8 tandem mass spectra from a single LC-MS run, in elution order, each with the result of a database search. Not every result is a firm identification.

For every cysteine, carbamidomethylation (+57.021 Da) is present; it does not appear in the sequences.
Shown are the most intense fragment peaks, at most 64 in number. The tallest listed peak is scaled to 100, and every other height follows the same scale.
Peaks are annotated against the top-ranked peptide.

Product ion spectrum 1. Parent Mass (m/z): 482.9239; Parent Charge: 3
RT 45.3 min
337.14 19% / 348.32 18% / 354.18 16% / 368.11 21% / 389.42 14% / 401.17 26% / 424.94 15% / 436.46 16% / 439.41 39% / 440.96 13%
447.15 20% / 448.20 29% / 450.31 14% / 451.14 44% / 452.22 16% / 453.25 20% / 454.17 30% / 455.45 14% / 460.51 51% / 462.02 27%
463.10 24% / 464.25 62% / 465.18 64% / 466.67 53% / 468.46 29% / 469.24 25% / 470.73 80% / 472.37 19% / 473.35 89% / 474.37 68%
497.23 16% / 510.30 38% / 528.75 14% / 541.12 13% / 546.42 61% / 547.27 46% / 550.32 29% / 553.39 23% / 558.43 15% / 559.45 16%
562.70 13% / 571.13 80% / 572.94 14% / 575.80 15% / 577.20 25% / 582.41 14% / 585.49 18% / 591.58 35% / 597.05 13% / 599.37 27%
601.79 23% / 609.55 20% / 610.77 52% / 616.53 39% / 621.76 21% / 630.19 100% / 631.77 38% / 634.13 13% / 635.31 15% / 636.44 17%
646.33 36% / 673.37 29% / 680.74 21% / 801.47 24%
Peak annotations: 547.27 = y5; 646.33 = y6; 553.39 = y10^2+; 610.77 = y11^2+; 510.30 = b5; 673.37 = b6; 801.47 = b7; 401.17 = b7^2+; 451.14 = b8^2+; 337.14 = b6^2+ or y9^3+
Leading candidate: ILDPAYQVDK[+43.0058]GGK (moderate); else ILDPAYQVDKGGK[+43.0058] (very low)
The doubt is over which residue is modified.

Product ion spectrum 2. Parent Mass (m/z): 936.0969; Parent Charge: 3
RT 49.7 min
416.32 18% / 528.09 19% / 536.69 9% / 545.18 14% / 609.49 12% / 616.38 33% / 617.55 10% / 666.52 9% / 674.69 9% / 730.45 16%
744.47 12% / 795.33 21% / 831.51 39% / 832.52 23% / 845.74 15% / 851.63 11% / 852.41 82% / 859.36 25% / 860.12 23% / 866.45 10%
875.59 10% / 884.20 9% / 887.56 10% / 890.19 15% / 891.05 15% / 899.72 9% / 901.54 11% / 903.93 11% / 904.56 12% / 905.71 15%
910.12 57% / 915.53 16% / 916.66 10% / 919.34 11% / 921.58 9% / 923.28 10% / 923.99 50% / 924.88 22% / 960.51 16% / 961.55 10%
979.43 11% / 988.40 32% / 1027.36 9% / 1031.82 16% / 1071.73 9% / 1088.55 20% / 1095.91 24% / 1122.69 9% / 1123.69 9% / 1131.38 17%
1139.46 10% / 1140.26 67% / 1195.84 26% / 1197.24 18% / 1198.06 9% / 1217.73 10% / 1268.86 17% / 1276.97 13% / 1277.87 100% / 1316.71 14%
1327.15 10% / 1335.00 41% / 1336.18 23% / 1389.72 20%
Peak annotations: 416.32 = y3; 616.38 = y5; 744.47 = y6; 831.51 = y7; 960.51 = y8; 1088.55 = y9; 1217.73 = y10; 609.49 = y10^2+; 1140.26 = y18^2+; 1277.87 = y20^2+; 852.41 = y20^3+; 1335.00 = y21^2+; 528.09 = b4; 666.52 = b10^2+; 795.33 = b12^2+; 923.99 = b14^2+; 988.40 = b15^2+; 1095.91 = b17^2+; 1316.71 = b21^2+; 979.43 = b15-18^2+; 617.55 = y5 isotope; 832.52 = y7 isotope; 961.55 = y8 isotope
Leading candidate: HDCDLLREQ[+0.9840]YEEEQESKAELQR (moderate)

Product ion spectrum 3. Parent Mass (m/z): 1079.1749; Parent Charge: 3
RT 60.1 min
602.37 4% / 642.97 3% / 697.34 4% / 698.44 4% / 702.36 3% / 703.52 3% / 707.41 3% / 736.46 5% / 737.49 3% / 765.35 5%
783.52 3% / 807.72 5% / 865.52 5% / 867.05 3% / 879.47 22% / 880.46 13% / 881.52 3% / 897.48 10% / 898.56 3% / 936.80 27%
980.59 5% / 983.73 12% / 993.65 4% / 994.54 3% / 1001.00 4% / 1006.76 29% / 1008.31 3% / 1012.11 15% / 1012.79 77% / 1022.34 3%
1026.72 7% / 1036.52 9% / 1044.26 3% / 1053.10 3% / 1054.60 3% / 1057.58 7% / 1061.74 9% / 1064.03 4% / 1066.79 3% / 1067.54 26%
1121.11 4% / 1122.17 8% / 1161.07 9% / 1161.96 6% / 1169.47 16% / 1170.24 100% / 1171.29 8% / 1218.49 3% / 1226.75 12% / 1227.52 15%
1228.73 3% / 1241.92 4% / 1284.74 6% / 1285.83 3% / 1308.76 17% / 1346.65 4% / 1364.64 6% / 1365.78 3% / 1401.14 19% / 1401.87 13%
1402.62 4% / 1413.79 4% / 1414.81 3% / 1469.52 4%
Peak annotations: 736.46 = y6; 865.52 = y7; 1227.52 = y10; 1284.74 = y11; 1413.79 = y12; 1121.11 = y21^2+; 1169.47 = y22^2+; 1226.75 = y23^2+; 1401.14 = y26^2+; 783.52 = b7; 897.48 = b8; 1364.64 = b13; 602.37 = b6-18; 765.35 = b7-18; 879.47 = b8-18; 1346.65 = b13-18; 737.49 = y6 isotope; 880.46 = b8-18 isotope; 898.56 = b8 isotope; 1285.83 = y11 isotope; 1365.78 = b13 isotope; 1414.81 = y12 isotope
Leading candidate: EAPHGQYNPPTGDGSLSIEGFSKENQGVYR selected as M+1 (low)

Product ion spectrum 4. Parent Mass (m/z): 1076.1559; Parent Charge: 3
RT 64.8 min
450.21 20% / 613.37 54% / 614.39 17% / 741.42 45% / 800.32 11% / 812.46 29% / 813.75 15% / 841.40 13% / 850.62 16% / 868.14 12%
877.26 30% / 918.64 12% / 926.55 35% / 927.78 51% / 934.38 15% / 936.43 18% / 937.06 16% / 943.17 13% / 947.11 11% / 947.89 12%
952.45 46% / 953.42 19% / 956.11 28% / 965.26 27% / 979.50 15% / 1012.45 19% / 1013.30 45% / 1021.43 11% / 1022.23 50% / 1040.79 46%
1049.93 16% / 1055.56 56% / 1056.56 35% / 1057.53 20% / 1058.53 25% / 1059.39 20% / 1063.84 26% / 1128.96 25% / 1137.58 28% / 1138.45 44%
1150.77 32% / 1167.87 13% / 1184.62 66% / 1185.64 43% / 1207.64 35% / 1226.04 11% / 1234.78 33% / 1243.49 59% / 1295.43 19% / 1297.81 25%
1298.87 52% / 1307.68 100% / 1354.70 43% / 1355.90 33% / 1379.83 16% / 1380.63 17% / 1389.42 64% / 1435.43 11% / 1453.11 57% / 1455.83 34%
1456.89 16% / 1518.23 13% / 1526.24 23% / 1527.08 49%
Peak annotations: 450.21 = y3; 613.37 = y4; 741.42 = y5; 812.46 = y6; 926.55 = y7; 1055.56 = y8; 1184.62 = y9; 1297.81 = y10; 1354.70 = y11; 1455.83 = y12; 1137.58 = y19^2+; 952.45 = b8; 800.32 = b13^2+; 850.62 = b14^2+; 936.43 = b16^2+; 965.26 = b17^2+; 1021.43 = b18^2+; 1150.77 = b20^2+; 1207.64 = b21^2+; 1243.49 = b22^2+; 1453.11 = b25^2+; 1526.24 = b26^2+; 841.40 = b14-18^2+; 956.11 = b17-18^2+; 1379.83 = b24-18^2+; 614.39 = y4 isotope; 953.42 = b8 isotope; 1056.56 = y8 isotope; 1185.64 = y9 isotope; 1456.89 = y12 isotope
Leading candidate: CNTTPHQIPQEEYTATGLEENAQYQFR selected as M+1 (low); else CN[+0.9840]TTPHQIPQEEYTATGLEENAQYQFR (very low); else CNTTPHQ[+0.9840]IPQEEYTATGLEENAQYQFR (very low)

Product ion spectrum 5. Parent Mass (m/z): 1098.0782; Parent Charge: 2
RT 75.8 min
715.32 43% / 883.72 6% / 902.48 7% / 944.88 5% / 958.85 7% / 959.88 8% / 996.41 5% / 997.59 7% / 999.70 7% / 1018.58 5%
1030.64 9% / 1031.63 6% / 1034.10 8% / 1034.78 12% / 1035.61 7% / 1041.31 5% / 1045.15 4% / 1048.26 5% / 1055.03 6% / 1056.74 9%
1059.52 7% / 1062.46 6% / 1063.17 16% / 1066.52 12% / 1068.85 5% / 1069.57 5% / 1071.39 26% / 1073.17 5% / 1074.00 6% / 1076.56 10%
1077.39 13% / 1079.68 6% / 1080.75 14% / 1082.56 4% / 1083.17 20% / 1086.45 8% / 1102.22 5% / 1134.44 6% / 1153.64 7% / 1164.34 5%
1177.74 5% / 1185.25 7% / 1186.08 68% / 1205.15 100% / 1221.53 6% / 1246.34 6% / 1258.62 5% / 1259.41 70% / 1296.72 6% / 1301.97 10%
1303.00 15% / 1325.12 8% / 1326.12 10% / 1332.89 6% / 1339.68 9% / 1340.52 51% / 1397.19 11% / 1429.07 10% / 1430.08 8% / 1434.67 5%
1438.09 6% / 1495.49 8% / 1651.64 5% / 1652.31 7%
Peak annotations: 902.48 = y8; 1030.64 = y9; 1177.74 = y10; 1031.63 = y9 isotope
Leading candidate: IAKDEGANAFFKGAWSNVLR selected as M+1 (moderate)

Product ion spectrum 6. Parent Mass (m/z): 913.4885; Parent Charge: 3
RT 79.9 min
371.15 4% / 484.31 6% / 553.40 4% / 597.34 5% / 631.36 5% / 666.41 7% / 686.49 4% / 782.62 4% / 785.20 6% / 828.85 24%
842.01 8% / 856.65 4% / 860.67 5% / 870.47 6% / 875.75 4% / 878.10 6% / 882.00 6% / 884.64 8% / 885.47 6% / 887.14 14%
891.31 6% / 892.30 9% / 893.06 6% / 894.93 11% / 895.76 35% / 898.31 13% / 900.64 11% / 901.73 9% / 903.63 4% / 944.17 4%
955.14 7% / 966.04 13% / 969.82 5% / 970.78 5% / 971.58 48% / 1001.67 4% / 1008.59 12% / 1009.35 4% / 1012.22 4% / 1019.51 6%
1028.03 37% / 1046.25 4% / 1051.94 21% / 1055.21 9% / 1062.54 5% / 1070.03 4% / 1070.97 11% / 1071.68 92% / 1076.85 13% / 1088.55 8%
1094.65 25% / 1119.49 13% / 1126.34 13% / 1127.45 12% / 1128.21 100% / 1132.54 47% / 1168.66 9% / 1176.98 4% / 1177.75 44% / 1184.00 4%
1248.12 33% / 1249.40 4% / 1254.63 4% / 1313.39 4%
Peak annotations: 828.85 = y15^2+; 971.58 = y18^2+; 1028.03 = y19^2+; 1071.68 = y20^2+; 1128.21 = y21^2+; 1177.75 = y22^2+; 1313.39 = y25^2+; 597.34 = b6; 898.31 = b18^2+; 955.14 = b19^2+; 1055.21 = b21^2+; 1168.66 = y22-18^2+; 666.41 = b7-18
Leading candidate: IGDVVLSIDGISAQ[+0.9840]GMTHLEAQNKIK (low); else IGDVVLSIDGISAQGMTHLEAQN[+0.9840]KIK (very low); else IGDVVLSIDGISAQGMTHLEAQ[+0.9840]NKIK (very low)
The doubt is over which residue is modified.

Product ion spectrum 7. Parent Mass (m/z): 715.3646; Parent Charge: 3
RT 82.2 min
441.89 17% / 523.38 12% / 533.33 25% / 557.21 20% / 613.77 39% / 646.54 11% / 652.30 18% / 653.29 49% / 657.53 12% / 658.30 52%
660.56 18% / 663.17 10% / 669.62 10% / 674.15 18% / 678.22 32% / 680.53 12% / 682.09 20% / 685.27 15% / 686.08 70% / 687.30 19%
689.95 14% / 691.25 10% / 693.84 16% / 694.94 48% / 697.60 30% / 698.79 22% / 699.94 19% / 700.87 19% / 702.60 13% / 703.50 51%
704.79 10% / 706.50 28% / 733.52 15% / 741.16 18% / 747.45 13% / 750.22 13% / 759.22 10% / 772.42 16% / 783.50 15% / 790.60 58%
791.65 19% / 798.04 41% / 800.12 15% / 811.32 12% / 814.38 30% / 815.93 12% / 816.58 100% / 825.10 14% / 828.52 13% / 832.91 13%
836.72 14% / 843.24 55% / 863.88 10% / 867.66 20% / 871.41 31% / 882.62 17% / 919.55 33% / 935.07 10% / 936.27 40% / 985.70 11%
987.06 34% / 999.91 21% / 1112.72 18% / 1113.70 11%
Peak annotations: 533.33 = y4; 646.54 = y5; 733.52 = y6; 790.60 = y7; 919.55 = y8; 783.50 = b6; 882.62 = b7; 441.89 = b7^2+; 1112.72 = b9; 557.21 = b9^2+; 613.77 = b10^2+; 678.22 = b11^2+; 706.50 = b12^2+; 750.22 = b13^2+; 871.41 = b15^2+; 935.07 = b16^2+; 999.91 = b17^2+; 697.60 = b12-18^2+; 791.65 = y7 isotope; 1113.70 = b9 isotope
Leading candidate: [+43.0058]-IKLEQQVDDLEGSLEQEK (moderate); else IK[+43.0058]LEQQVDDLEGSLEQEK (very low)
The doubt is over which residue is modified.

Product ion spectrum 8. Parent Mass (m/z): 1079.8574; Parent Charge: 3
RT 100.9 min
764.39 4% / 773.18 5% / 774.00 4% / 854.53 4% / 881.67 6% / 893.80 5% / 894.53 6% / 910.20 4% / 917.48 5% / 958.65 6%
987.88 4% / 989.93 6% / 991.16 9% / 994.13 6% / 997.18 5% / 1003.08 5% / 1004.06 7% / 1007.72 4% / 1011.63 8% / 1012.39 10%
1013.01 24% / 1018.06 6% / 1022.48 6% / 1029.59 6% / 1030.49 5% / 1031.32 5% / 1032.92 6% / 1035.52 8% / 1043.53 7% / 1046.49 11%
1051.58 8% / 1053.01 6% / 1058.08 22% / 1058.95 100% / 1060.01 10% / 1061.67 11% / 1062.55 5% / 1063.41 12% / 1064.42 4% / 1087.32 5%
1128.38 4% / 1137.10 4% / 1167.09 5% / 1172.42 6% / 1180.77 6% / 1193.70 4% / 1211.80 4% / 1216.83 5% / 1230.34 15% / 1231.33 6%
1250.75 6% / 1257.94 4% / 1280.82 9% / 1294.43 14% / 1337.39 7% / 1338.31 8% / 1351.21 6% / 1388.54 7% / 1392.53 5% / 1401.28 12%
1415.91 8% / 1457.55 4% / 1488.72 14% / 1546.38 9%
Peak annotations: 1193.70 = y11; 1250.75 = y12; 1012.39 = y27^3+; 1388.54 = b12; 958.65 = b16^2+; 994.13 = b17^2+; 1022.48 = b18^2+; 1137.10 = b21^2+; 1180.77 = b22^2+; 1230.34 = b23^2+; 1294.43 = b24^2+; 1488.72 = b27^2+
Leading candidate: SDLSRELEEISERLEEAGGATSVQIEM[+15.9949]NK selected as M+1 (high)

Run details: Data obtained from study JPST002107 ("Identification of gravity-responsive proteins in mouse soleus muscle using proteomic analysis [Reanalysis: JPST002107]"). Origin (species): Mus musculus. Proteolysis was carried out with trypsin. Setup: LTQ Orbitrap Elite, CID. Low-resolution MS/MS; allow 0.5 m/z on fragment masses.